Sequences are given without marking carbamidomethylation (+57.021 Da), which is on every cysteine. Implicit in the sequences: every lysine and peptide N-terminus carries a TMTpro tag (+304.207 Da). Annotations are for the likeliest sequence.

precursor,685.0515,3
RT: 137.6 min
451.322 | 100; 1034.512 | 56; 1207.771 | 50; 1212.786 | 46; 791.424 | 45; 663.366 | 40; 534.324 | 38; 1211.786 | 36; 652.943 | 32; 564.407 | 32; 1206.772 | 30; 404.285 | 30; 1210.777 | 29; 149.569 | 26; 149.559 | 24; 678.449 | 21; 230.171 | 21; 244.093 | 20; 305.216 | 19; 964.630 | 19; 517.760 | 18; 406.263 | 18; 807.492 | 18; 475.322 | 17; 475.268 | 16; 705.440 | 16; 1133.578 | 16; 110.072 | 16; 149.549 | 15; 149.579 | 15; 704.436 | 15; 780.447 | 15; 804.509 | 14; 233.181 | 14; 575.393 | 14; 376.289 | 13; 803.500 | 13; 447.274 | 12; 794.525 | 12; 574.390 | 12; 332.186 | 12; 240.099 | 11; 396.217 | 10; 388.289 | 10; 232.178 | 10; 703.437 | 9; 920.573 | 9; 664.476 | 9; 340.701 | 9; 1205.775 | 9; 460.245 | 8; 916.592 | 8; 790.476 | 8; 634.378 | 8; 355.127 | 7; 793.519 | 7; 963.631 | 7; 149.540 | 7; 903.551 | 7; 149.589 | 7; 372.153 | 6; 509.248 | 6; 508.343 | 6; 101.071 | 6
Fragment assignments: 451.322 y1+ +K, 564.407 y2+ +L, 678.449 y3+ +N, 807.492 y4+ +E, 920.573 y5+ +L, 406.263 b1+ +T, 534.324 b2+ +Q, 663.366 b3+ +E, 791.424 b4+ +Q, 1034.512 b6+ +QD, 1133.578 b7+ +V, 903.551 y5-NH3+, 372.153 internal QQD, 101.071 Imm-Q, 305.216 intact tag
Likeliest peptide: TQEQQDVLENLK (99%)
Modified residues: only the fixed ones
Formula: C76[13C]14H151N19[15N]4O30
Precursor mass error: -1.1 ppm
Cleavages seen: 10 of 11
From protein: Huntingtin-interacting protein 1 (Hip1, Q8VD75)
Observed mass: 2052.133 Da

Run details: The sample comes from Mus musculus. Proteolysis: trypsin. Which instrument and fragmentation? Orbitrap Fusion and HCD.